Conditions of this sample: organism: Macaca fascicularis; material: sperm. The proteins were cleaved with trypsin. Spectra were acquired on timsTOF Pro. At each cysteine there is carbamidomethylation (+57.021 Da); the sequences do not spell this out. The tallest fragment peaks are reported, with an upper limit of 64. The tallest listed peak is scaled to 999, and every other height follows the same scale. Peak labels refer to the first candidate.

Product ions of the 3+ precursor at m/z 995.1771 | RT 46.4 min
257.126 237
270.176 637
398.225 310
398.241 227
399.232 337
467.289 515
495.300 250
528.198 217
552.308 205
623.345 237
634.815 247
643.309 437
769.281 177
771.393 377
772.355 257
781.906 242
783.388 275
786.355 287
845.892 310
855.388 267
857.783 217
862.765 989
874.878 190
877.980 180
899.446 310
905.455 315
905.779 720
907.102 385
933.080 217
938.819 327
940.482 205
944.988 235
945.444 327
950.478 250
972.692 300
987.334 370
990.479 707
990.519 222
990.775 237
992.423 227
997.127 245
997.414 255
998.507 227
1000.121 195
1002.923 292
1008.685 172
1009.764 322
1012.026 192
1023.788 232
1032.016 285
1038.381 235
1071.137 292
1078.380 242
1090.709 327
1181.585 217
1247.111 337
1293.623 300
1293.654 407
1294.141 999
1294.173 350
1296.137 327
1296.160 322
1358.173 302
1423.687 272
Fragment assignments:
mz,ion
643.31,y6
781.91,y15(2+)
1293.65,y26(2+)
905.46,y27(3+) +Q
270.18,b3 +GLV
398.24,b4 +Q
495.30,b5 +P
552.31,b6 +G
623.35,b7 +A
Top candidate: GLVQPGADQSGLAQVGAVQHSLVQPGADQR (about even)